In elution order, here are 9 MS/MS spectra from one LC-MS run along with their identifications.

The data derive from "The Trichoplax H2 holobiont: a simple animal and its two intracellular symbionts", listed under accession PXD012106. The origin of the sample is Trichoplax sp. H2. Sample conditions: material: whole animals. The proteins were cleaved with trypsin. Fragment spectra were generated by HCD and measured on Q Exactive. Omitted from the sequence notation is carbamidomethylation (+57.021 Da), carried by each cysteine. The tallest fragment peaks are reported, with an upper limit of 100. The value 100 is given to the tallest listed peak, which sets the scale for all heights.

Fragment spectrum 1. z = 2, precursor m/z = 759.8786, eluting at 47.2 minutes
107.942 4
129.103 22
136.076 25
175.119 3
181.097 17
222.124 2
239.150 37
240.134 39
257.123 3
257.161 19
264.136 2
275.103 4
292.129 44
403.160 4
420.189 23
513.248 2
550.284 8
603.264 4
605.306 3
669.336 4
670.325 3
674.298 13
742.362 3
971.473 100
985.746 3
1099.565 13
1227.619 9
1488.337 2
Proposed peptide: YQQKPTVAGCGPGR, fairly high
Labelled peaks: Y immonium (136.076), y1 (175.119), internal QQ (257.123), internal QK (257.161), a2 (264.136), b2-NH3 (275.103), b2 (292.129), b3-NH3 (403.160), b3 (420.189), y11 2+ (550.284), y6 (603.264), y12-H2O 2+ (605.306), y13-H2O 2+ (669.336), y7 (674.298), y10 (971.473), y11 (1099.565), y12 (1227.619)

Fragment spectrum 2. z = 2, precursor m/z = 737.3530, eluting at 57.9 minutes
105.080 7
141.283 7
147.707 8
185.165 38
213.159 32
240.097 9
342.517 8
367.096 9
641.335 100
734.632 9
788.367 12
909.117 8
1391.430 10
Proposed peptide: IVEQDTM(+15.99)PPSGQR, fairly high
Labelled peaks: a2 (185.165), b2 (213.159), y6 (641.335), y7 (788.367)

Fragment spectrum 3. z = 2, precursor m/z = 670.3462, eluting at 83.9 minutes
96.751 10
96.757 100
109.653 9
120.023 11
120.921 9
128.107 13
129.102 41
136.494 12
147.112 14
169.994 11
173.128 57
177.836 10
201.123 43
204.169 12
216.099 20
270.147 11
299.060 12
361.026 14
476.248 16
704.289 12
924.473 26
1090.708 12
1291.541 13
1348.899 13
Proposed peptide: VTSQSTFINTNK, fairly high
Labelled peaks: y1-H2O (129.102), y1 (147.112), a2 (173.128), b2 (201.123), b3-H2O (270.147), y4 (476.248), y8 (924.473)

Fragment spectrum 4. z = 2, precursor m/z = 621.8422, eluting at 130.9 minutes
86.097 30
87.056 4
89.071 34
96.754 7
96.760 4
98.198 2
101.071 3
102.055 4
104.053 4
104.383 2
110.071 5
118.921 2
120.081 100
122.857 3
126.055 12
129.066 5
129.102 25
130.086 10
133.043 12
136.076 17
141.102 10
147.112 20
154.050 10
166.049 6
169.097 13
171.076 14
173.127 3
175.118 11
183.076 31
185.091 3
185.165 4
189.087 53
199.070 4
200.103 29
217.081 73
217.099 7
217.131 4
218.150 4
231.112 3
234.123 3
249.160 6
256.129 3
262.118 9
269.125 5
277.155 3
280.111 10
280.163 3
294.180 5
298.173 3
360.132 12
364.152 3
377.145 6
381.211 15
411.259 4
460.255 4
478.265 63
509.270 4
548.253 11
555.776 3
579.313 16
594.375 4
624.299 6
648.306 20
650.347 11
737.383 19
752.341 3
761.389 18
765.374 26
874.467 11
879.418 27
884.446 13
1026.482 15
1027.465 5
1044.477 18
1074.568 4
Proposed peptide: APSLLISQNSGR, fairly high
Labelled peaks: L/I immonium (86.097), N immonium (87.056), Q immonium (101.071), a2 (141.102), b2 (169.097), y1 (175.118), b3 (256.129), y6 (648.306), y7 (761.389), y8 (874.467)

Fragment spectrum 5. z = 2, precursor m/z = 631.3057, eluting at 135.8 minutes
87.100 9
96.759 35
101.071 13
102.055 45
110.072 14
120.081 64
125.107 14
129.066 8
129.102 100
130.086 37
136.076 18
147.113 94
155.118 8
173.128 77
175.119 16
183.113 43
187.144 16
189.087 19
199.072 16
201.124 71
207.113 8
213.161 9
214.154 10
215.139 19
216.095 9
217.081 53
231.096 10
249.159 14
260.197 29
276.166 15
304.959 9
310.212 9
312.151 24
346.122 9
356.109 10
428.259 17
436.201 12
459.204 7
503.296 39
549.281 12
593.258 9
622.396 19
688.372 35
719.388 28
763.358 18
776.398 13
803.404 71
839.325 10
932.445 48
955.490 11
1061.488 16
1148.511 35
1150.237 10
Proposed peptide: LSEEDGQGWIK, high
Labelled peaks: Q immonium (101.071), E immonium (102.055), y1-H2O (129.102), y1-NH3 (130.086), y1 (147.113), a2 (173.128), b2-H2O (183.113), internal SE-CO (189.087), internal SE-H2O (199.072), b2 (201.124), internal SE (217.081), y2 (260.197), b3-H2O (312.151), internal SEE (346.122), b4 (459.204), y4 (503.296), y6 (688.372), y7 (803.404), y8 (932.445), y9 (1061.488), y10 (1148.511)

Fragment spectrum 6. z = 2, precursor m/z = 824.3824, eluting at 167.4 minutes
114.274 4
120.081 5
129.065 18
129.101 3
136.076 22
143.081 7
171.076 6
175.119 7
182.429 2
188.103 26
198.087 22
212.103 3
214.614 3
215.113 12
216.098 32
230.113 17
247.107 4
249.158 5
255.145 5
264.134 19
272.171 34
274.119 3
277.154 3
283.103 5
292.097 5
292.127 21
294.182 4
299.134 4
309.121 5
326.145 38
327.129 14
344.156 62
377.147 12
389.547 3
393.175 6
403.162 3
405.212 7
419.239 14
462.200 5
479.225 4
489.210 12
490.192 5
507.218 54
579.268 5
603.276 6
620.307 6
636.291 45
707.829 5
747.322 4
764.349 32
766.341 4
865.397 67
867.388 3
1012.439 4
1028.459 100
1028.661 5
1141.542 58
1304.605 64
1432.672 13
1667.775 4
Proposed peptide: NTQYIYTQGCFPR, high
Labelled peaks: F immonium (120.081), Y immonium (136.076), y1 (175.119), a2 (188.103), b2-H2O (198.087), internal TQ-H2O (212.103), b2 (216.098), internal TQ (230.113), internal YI-CO (249.158), y2-NH3 (255.145), internal QY-CO (264.134), y2 (272.171), internal YI (277.154), internal QY (292.127), b3-H2O (326.145), b3-NH3 (327.129), b3 (344.156), internal TQY (393.175), internal QYI (405.212), y3 (419.239), a4 (479.225), b4-H2O (489.210), b4-NH3 (490.192), b4 (507.218), y4 (579.268), b5-NH3 (603.276), b5 (620.307), y5 (636.291), y11-H2O 2+ (707.829), y6-NH3 (747.322), y6 (764.349), b6-NH3 (766.341), y7 (865.397), b7-NH3 (867.388), y8 (1028.459), y9 (1141.542), y10 (1304.605), y11 (1432.672)

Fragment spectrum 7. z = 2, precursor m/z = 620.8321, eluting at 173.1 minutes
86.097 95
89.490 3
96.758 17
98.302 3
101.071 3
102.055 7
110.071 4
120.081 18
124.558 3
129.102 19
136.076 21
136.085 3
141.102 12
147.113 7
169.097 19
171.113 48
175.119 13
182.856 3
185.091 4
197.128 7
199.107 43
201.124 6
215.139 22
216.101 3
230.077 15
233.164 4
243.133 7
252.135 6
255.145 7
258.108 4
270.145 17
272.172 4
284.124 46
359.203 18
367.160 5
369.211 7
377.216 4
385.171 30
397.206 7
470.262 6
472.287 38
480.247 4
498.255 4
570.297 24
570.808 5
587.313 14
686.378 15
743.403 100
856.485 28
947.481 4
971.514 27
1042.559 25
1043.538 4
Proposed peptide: TPADLGVDISPR, high
Labelled peaks: L/I immonium (86.097), internal PA-CO (141.102), internal PA (169.097), a2 (171.113), y1 (175.119), internal SP (185.091), b2 (199.107), internal IS (201.124), b3-H2O (252.135), y2-NH3 (255.145), b3 (270.145), y2 (272.172), internal PAD (284.124), y3 (359.203), b4-H2O (367.160), b4 (385.171), internal PADL (397.206), a5 (470.262), y4 (472.287), b5-H2O (480.247), b5 (498.255), y5 (587.313), y6 (686.378), y7 (743.403), y8 (856.485), y9 (971.514), y10 (1042.559)

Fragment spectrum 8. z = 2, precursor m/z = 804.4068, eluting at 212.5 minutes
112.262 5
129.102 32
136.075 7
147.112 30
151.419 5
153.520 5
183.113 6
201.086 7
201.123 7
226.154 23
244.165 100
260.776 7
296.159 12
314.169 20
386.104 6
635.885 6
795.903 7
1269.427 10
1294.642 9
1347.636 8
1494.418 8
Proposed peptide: (+42.01)-ASLSTFHYQSSLPK, fairly high
Labelled peaks: y1-H2O (129.102), Y immonium (136.075), y1 (147.112), internal SL-H2O (183.113), b2 (201.086), internal SL (201.123), y2-H2O (226.154), y2 (244.165), b3-H2O (296.159), b3 (314.169), y11 (1294.642)

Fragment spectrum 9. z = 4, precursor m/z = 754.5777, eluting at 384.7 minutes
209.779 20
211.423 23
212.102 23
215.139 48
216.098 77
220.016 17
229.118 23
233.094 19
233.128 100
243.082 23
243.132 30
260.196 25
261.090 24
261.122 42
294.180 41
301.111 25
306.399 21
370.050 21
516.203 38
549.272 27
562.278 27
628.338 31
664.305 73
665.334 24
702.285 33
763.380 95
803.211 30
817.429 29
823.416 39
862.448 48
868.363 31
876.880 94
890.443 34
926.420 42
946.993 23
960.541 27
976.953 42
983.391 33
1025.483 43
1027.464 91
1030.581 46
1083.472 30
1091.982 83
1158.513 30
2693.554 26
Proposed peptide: NTDNAWMETTVVNFHDDSDSAFSHFK, fairly high
Labelled peaks: b2 (216.098), internal ME-CO (233.094), internal ME-H2O (243.082), internal ME (261.090), y2 (294.180), internal DNA (301.111), b5 (516.203), y5 (665.334), b6 (702.285), y7 (823.416), y15-NH3 2+ (868.363), y15 2+ (876.880), y16 2+ (926.420), y17 2+ (976.953), y9 (1025.483), y18 2+ (1027.464), y19-NH3 2+ (1083.472), y19 2+ (1091.982)